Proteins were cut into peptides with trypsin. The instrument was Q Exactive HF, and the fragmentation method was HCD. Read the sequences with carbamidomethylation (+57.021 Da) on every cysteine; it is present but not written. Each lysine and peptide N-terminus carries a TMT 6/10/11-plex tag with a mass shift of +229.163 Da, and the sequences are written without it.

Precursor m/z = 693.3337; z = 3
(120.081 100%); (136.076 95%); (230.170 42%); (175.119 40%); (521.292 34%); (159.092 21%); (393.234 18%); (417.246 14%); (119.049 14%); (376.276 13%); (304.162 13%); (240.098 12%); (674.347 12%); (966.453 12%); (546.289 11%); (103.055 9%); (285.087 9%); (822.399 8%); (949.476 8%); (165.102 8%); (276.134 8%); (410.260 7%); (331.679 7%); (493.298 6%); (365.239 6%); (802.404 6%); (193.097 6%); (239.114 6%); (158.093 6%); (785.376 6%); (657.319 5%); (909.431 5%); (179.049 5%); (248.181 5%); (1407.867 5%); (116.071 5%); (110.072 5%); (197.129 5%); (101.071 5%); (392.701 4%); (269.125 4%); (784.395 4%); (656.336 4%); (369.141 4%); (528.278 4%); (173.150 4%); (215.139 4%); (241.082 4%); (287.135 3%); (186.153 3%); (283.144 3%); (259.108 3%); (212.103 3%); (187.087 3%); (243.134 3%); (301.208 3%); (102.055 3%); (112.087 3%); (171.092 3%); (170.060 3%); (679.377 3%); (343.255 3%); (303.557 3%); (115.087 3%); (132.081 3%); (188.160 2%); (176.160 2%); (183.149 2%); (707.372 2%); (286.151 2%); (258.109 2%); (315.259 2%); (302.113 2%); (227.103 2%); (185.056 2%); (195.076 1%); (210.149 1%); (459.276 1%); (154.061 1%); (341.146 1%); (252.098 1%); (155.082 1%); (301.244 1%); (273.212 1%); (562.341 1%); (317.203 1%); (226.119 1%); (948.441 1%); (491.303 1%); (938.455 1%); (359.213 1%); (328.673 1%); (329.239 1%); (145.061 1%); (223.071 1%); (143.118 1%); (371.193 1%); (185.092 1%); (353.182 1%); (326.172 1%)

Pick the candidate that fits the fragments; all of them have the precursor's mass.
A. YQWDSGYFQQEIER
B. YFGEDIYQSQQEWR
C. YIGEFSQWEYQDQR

A fits best. Ion types: b and y; matched: 13 for A, 2 for B and 2 for C.

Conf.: 0.99
Annotated peaks:
ion	m/z
y1	175.119
y2	304.162
y3	417.246
y4	546.289
y5	674.347
y6	802.404
y7	949.476
b1	393.234
b2	521.292
b3	707.372
b4	822.399
b5	909.431
b6	966.453
y1-NH3	158.093
y2-H2O	286.151
y2-NH3	287.135
y4-H2O	528.278
y5-H2O	656.336
y5-NH3	657.319
y5-H2O^2	328.673
y6-H2O	784.395
y6-NH3	785.376
y6-H2O^2	392.701
b6-H2O	948.441
a1	365.239
a2	493.298
a3	679.377
a6	938.455
SG internal	145.061
EI-CO internal	215.139
QE-H2O internal	240.098
EI internal	243.134
QE internal	258.109
FQ internal	276.134
WD internal	302.113
QEI-H2O internal	353.182
QEI internal	371.193
imm Q	101.071
imm E	102.055
imm R-NH3	112.087
imm F	120.081
imm Y	136.076
imm W	159.092
tag ion	230.170